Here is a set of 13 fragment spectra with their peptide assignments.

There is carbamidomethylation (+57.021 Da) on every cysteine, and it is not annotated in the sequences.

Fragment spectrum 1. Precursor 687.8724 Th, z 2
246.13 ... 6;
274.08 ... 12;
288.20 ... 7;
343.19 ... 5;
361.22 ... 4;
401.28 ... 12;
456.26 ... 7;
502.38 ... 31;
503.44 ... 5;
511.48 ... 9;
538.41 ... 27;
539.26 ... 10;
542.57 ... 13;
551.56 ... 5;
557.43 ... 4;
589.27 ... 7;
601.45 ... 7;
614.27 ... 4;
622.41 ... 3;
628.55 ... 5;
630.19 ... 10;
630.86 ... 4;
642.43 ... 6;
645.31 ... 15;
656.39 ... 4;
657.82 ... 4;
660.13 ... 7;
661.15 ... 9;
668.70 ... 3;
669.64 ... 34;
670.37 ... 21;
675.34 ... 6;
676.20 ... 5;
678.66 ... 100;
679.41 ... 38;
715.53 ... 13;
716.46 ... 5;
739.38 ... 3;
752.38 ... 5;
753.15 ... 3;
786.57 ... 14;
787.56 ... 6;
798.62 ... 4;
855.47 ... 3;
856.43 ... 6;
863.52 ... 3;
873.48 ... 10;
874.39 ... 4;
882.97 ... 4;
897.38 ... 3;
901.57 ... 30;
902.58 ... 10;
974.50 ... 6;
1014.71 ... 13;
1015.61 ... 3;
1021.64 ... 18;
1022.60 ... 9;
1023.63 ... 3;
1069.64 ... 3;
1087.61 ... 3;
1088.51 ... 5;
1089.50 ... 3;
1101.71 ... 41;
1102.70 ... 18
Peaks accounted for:
288.20 y2
401.28 y3
502.38 y4
601.45 y5
715.53 y6
786.57 y7
901.57 y8
1014.71 y9
1101.71 y10
274.08 b2
361.22 b3
589.27 b5
873.48 b8
974.50 b9
1087.61 b10
542.57 y10-H2O 2+
343.19 b3-H2O
456.26 b4-H2O
642.43 b6-H2O
855.47 b8-H2O
856.43 b8-NH3
1069.64 b10-H2O
246.13 a2
678.66 prec-H2O 2+
503.44 y4 isotope
716.46 y6 isotope
787.56 y7 isotope
874.39 b8 isotope
902.58 y8 isotope
1015.61 y9 isotope
1102.70 y10 isotope
Plausible peptides: {"SWSLDANVTLLR": "99%"}
Calculated monoisotopic mass: 1373.7303 Da | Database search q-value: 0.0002 | Neutral mass: 1373.730 Da

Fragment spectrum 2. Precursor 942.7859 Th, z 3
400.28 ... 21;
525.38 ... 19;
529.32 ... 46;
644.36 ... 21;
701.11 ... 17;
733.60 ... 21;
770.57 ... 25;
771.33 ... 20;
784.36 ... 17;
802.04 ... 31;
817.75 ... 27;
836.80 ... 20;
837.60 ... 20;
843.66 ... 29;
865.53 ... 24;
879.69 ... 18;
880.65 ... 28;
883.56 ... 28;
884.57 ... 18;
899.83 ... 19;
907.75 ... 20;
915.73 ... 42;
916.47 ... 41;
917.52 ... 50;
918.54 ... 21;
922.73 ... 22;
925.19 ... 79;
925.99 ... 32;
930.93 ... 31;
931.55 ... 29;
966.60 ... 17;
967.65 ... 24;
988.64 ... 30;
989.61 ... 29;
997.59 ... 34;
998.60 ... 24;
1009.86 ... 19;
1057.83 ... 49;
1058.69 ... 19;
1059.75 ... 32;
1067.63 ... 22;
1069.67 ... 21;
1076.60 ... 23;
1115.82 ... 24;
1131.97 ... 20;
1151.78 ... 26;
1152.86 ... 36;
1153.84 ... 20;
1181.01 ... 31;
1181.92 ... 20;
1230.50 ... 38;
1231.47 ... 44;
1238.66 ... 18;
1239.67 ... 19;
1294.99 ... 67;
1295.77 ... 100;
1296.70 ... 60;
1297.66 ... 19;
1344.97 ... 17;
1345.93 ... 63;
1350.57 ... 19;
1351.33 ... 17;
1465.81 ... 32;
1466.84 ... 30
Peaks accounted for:
400.28 y3
529.32 y4
644.36 y5
917.52 y7
988.64 y8
1151.78 y9
1238.66 y10
1295.77 y11
1465.81 y13
733.60 y13 2+
1057.83 y19 2+
1181.01 y21 2+
1230.50 y22 2+
1294.99 y23 2+
784.36 b7
883.56 b8
865.53 b8-H2O
966.60 b9-H2O
1067.63 b10-H2O
701.11 b13-H2O 2+
884.57 b8 isotope
918.54 y7 isotope
1296.70 y11 isotope
1466.84 y13 isotope
Plausible peptides: {"HTEVMDAVTTYLGLGSYASWDEPKR": "99%"}
Calculated monoisotopic mass: 2825.3330 Da | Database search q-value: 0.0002 | Neutral mass: 2825.336 Da

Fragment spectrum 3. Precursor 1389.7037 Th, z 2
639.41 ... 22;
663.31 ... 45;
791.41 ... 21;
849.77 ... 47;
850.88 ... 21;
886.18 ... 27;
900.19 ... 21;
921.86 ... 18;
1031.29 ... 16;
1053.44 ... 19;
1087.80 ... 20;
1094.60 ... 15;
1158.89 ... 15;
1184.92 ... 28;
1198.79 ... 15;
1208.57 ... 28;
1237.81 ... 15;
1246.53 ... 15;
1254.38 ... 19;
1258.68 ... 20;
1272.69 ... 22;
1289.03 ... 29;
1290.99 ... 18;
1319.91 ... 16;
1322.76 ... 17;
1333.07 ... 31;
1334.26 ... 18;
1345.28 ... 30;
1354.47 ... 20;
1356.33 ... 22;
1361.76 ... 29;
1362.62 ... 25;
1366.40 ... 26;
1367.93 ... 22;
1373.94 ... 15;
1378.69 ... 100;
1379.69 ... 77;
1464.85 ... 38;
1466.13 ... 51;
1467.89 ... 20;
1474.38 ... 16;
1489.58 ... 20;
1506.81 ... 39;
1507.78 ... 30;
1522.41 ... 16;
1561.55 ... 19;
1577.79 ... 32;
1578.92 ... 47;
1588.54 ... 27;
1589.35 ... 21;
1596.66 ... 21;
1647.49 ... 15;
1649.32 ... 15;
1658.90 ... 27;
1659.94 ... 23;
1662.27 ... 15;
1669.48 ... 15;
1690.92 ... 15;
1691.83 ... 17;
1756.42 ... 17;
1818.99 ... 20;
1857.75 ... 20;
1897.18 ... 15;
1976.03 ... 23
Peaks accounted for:
663.31 y6
791.41 y7
1378.69 y12
1506.81 y13
1577.79 y14
1690.92 y15
1818.99 y16
1272.69 b13
1361.76 y12-NH3
1362.62 y12-NH3 isotope
1379.69 y12 isotope
1507.78 y13 isotope
1691.83 y15 isotope
Plausible peptides: {"SINMGTLSGVQLAQPQTNFKPYGGNR": "90%"}
Calculated monoisotopic mass: 2777.3919 Da | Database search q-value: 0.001 | Neutral mass: 2777.393 Da

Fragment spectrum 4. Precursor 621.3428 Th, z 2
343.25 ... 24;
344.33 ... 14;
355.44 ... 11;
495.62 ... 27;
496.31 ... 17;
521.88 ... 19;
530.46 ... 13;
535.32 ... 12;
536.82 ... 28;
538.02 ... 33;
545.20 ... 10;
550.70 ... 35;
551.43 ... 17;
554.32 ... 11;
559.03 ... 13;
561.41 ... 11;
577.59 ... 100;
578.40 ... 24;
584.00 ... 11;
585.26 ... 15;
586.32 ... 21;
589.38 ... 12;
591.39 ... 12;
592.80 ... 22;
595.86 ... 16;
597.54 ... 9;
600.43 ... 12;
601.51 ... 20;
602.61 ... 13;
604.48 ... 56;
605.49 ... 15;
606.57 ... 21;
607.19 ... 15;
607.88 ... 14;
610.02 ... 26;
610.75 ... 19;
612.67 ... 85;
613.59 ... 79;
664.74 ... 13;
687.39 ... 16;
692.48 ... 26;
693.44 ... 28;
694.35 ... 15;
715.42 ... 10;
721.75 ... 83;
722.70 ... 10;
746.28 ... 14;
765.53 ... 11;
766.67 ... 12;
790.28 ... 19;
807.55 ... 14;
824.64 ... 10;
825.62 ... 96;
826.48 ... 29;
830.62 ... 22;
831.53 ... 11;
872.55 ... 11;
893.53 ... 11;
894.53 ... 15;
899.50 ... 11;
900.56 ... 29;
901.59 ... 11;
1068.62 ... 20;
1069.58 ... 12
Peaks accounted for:
343.25 y3
355.44 y6 2+
577.59 y10 2+
899.50 b8
612.67 prec-H2O 2+
Plausible peptides: {"SLMSNPLRPAR": "90%"}
Calculated monoisotopic mass: 1240.6710 Da | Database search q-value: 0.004 | Neutral mass: 1240.671 Da

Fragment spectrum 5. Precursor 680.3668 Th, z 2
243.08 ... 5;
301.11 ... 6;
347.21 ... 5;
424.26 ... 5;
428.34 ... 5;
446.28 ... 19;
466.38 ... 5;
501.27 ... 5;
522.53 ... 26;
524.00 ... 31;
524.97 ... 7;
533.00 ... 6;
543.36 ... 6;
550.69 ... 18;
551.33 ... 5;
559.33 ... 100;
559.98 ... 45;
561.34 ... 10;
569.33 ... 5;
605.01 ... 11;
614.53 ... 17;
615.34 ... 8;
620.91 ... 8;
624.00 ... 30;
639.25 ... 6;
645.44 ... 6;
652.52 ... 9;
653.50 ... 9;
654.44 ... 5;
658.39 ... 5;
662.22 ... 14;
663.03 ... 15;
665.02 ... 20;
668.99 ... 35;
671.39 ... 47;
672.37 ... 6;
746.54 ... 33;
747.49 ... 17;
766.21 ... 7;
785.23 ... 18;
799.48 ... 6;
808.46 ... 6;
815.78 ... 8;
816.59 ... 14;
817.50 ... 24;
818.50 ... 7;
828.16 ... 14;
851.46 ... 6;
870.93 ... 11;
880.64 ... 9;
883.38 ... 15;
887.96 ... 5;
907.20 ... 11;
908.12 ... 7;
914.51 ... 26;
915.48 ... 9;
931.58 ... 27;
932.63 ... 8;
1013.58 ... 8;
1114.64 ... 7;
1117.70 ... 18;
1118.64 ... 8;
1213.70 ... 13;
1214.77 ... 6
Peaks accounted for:
347.21 y3
446.28 y4
561.34 y5
746.54 y7
817.50 y8
931.58 y9
466.38 y9 2+
1117.70 y10
559.33 y10 2+
624.00 y11 2+
243.08 b2
799.48 b7
914.51 b8
1013.58 b9
1114.64 b10
1213.70 b11
428.34 y4-H2O
747.49 y7 isotope
818.50 y8 isotope
915.48 b8 isotope
932.63 y9 isotope
1118.64 y10 isotope
1214.77 b11 isotope
Plausible peptides: {"IEWNAGKDVTVK": "99%"}
Calculated monoisotopic mass: 1358.7194 Da | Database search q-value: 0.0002 | Neutral mass: 1358.719 Da

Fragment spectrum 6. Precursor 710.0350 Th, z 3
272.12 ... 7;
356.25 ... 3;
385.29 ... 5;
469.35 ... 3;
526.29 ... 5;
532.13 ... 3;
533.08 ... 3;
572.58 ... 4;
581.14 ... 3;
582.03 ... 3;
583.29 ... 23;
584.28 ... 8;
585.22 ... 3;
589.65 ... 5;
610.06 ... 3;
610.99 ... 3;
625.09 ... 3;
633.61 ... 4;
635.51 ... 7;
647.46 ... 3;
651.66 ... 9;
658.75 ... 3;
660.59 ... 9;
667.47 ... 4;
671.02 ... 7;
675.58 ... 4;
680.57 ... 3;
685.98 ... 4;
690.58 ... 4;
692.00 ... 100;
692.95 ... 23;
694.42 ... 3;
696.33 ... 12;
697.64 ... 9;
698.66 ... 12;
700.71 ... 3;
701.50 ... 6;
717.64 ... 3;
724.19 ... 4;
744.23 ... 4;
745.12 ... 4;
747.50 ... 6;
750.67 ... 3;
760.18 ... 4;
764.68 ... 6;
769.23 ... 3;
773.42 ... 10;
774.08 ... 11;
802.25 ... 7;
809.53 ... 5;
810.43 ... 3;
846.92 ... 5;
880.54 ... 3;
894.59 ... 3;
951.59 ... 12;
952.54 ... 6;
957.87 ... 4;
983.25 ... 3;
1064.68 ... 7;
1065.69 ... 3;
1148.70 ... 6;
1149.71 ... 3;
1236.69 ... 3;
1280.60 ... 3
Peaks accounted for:
526.29 y4
583.29 y5
696.33 y6
809.53 y7
880.54 y8
272.12 b3
660.59 b13 2+
773.42 b15 2+
651.66 b13-H2O 2+ or b13-NH3 2+
584.28 y5 isotope
Plausible peptides: {"VDGDNSHLPLLSALLGYDTK": "90%"}
Calculated monoisotopic mass: 2127.0848 Da | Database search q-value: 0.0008 | Neutral mass: 2127.083 Da

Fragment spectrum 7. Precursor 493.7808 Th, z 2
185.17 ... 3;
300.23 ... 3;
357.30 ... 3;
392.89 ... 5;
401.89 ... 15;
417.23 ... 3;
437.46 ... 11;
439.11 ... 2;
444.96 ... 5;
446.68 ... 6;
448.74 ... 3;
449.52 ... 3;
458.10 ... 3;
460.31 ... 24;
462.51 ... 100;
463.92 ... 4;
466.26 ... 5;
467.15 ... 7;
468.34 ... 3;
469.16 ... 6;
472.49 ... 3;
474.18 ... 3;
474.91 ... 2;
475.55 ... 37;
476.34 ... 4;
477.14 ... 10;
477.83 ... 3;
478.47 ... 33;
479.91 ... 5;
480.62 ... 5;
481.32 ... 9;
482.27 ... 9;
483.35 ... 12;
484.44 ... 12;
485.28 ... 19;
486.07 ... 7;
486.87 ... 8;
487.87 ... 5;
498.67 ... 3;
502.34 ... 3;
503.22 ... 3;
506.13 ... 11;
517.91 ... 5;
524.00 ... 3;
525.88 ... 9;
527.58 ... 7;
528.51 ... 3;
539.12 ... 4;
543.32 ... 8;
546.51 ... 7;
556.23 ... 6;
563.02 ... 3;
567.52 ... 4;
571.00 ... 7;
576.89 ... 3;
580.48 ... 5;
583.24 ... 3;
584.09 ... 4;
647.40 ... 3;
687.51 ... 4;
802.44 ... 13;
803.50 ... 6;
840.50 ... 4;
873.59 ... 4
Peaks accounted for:
357.30 y3
687.51 y6
802.44 y7
401.89 y7 2+
873.59 y8
437.46 y8 2+
185.17 b2
300.23 b3
502.34 b5
840.50 b8
803.50 y7 isotope
Plausible peptides: {"LADSDKPLK": "90%"}
Calculated monoisotopic mass: 985.5444 Da | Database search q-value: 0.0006 | Neutral mass: 985.547 Da

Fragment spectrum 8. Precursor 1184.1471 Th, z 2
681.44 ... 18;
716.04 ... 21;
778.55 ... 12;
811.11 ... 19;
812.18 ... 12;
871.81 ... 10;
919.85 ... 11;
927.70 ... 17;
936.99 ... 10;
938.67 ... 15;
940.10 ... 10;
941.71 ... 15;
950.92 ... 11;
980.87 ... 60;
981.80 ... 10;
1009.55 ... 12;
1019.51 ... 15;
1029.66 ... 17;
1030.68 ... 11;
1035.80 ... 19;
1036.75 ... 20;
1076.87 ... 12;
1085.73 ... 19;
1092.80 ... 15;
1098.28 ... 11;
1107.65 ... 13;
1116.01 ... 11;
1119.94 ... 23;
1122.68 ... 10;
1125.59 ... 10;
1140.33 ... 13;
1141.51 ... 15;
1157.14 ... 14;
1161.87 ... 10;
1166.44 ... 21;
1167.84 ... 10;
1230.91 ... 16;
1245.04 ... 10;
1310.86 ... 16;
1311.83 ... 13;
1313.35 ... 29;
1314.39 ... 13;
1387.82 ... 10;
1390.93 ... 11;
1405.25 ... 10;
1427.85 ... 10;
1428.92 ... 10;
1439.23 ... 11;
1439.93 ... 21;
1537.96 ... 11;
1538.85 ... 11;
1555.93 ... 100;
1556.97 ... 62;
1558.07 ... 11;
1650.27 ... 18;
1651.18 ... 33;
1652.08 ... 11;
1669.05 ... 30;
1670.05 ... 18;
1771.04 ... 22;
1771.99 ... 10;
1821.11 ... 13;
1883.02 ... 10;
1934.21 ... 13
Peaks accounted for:
1387.82 y14
1555.93 y16
778.55 y16 2+
1669.05 y17
941.71 y19 2+
1119.94 y23 2+
980.87 b10
1310.86 b13
1821.11 b19
1934.21 b20
1537.96 y16-H2O
681.44 b7-H2O
1390.93 b14-NH3
981.80 b10 isotope
1311.83 b13 isotope
1538.85 y16-H2O isotope
1556.97 y16 isotope
1670.05 y17 isotope
Plausible peptides: {"ESLGVNVLPASSRPAGSVVIASEK": "90%"}
Calculated monoisotopic mass: 2366.2805 Da | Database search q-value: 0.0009 | Neutral mass: 2366.280 Da

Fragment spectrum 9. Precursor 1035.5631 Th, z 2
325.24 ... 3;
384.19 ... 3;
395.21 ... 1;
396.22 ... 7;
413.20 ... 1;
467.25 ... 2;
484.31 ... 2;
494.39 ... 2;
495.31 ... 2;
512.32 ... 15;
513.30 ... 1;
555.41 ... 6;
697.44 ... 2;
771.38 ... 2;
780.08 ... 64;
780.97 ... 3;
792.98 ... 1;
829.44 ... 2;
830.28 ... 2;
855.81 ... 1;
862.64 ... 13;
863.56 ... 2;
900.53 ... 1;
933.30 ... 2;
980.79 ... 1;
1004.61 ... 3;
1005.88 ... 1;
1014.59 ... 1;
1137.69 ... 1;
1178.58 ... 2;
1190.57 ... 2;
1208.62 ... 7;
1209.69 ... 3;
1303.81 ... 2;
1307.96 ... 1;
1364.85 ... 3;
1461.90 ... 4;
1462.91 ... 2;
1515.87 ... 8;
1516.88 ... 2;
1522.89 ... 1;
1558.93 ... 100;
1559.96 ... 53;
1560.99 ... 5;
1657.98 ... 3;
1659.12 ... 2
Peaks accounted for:
555.41 y5
862.64 y8
1364.85 y14
1461.90 y15
1558.93 y16
780.08 y16 2+
1657.98 y17
512.32 b6
1137.69 b13
1208.62 b14
1515.87 b17
325.24 b4-NH3
396.22 b5-NH3
494.39 b6-H2O
513.30 b6 isotope
863.56 y8 isotope
1209.69 b14 isotope
1462.91 y15 isotope
1516.88 b17 isotope
1559.96 y16 isotope
1659.12 y17 isotope
Plausible peptides: {"QAAAAVPPGAESSAPPLPPLTK": "90%"}
Calculated monoisotopic mass: 2069.1157 Da | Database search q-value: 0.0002 | Neutral mass: 2069.112 Da

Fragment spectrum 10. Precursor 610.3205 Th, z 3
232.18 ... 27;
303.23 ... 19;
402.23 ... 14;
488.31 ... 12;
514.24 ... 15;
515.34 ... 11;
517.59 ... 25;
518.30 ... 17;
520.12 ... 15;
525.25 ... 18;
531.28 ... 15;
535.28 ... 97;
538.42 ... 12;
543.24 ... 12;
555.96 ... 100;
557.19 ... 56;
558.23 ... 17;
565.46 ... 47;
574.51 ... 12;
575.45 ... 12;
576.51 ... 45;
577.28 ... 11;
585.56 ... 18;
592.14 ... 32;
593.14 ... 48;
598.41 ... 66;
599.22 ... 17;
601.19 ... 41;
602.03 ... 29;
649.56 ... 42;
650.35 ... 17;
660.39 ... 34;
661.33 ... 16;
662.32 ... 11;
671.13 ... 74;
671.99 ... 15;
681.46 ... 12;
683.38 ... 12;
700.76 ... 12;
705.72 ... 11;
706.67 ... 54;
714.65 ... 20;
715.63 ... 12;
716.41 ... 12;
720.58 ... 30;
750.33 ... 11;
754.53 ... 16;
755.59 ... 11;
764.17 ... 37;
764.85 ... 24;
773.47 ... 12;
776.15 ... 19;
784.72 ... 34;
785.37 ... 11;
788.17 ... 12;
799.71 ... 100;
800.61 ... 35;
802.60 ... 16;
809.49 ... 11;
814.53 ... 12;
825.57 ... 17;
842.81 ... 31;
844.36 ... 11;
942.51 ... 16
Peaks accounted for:
232.18 y2
303.23 y3
402.23 y4
531.28 y5
660.39 y6
773.47 y7
538.42 y11 2+
683.38 b6
754.53 b7
825.57 b8
585.56 b12 2+
714.65 b14 2+
764.17 b15 2+
799.71 b16 2+
576.51 b12-H2O 2+
661.33 y6 isotope
Plausible peptides: {"VINDQLAAGSSLEEVAGR": "99%"}
Calculated monoisotopic mass: 1827.9327 Da | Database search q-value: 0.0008 | Neutral mass: 1827.940 Da

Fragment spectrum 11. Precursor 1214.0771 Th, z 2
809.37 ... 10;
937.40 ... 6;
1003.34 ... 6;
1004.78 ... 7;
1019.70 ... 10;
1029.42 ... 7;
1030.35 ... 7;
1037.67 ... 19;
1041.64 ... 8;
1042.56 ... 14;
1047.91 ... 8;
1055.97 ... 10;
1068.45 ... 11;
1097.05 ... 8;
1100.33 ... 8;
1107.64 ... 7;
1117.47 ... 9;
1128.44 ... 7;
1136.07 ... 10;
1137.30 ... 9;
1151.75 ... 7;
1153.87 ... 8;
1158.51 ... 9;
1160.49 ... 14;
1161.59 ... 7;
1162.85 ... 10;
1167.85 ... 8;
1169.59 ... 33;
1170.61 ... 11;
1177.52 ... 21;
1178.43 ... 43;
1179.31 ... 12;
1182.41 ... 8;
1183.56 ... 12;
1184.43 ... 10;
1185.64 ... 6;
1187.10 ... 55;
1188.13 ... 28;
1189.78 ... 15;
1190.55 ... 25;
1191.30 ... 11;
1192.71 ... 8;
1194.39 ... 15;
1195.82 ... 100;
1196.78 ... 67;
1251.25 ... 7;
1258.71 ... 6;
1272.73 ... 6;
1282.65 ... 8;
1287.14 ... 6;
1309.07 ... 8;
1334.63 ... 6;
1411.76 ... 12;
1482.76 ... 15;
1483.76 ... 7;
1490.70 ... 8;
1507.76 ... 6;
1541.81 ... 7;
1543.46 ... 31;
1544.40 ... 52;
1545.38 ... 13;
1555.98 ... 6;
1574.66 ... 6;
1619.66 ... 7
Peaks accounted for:
809.37 y6
937.40 y7
1068.45 y8
1169.59 y9
1282.65 y10
1411.76 y11
1482.76 y12
1258.71 b11
1490.70 b13
1128.44 b10-NH3
1170.61 y9 isotope
1483.76 y12 isotope
Plausible peptides: {"MSELEQQVAELTMQTEYQLR": "90%"}
Calculated monoisotopic mass: 2426.1458 Da | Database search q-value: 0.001 | Neutral mass: 2426.140 Da

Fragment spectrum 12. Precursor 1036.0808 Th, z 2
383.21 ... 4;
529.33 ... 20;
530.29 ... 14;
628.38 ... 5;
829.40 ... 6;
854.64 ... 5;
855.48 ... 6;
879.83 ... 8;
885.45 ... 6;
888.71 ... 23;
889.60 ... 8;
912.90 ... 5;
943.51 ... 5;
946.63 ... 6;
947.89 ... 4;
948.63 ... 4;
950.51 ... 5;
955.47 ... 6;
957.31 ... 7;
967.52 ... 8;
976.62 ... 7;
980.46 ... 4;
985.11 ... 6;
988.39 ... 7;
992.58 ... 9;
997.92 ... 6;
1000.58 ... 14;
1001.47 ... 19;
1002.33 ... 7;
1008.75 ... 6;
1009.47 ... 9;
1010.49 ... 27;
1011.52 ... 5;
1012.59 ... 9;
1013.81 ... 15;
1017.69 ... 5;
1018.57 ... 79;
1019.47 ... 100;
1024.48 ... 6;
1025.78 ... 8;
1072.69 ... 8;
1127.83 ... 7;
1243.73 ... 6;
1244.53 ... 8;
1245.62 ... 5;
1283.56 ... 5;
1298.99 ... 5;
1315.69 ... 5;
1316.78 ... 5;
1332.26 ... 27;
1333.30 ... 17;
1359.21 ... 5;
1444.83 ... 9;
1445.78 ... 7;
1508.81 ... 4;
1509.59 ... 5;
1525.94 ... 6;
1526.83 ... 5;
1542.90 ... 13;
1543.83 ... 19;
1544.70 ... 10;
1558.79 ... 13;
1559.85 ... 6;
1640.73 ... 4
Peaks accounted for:
529.33 y5
628.38 y6
943.51 y9
1315.69 y12
1444.83 y13
992.58 y18 2+
885.45 b8
1000.58 b9
1243.73 b11
1542.90 b14
383.21 b4-H2O
1525.94 b14-NH3
1316.78 y12 isotope
1445.78 y13 isotope
1526.83 b14-NH3 isotope
Plausible peptides: {"SLLSILEEDKDLSVPALTK": "90%"}
Calculated monoisotopic mass: 2070.1460 Da | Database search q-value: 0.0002 | Neutral mass: 2070.147 Da

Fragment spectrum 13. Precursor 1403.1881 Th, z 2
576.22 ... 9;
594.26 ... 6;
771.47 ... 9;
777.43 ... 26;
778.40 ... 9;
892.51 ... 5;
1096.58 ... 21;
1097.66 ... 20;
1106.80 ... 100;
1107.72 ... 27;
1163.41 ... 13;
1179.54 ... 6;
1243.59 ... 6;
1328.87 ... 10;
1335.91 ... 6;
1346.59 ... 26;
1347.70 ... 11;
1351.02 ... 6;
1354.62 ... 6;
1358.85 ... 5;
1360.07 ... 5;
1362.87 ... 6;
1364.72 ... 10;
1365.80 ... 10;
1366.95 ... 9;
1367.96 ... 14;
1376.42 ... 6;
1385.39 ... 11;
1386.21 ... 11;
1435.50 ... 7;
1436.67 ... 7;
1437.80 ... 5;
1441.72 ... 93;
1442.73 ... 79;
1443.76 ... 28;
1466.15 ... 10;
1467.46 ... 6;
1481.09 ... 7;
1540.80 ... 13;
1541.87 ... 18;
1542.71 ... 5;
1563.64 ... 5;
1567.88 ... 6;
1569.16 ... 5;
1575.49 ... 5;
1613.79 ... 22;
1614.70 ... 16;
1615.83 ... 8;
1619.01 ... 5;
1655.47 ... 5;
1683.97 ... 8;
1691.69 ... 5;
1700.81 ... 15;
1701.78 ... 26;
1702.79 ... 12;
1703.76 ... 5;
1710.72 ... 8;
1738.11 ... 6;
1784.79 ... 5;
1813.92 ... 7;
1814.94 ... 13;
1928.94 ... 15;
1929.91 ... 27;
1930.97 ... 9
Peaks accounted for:
777.43 y7
892.51 y8
1096.58 y10
1243.59 y11
1441.72 y13
1540.80 y14
1700.81 y15
1813.92 y16
1928.94 y17
1106.80 y20 2+
1163.41 y21 2+
594.26 b5
778.40 b7
1364.72 b12
576.22 b5-H2O
1346.59 b12-H2O
1691.69 b15-H2O
1347.70 b12-H2O isotope
1365.80 b12 isotope
1442.73 y13 isotope
Plausible peptides: {"YDTTIPSVDICVPTFGFDPVTGIYK": "99%"}
Calculated monoisotopic mass: 2804.3619 Da | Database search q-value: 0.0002 | Neutral mass: 2804.362 Da

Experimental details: Derived from Chlamydomonas reinhardtii. Enzymatic digestion was performed using trypsin. Low-resolution MS/MS; allow 0.5 m/z on fragment masses.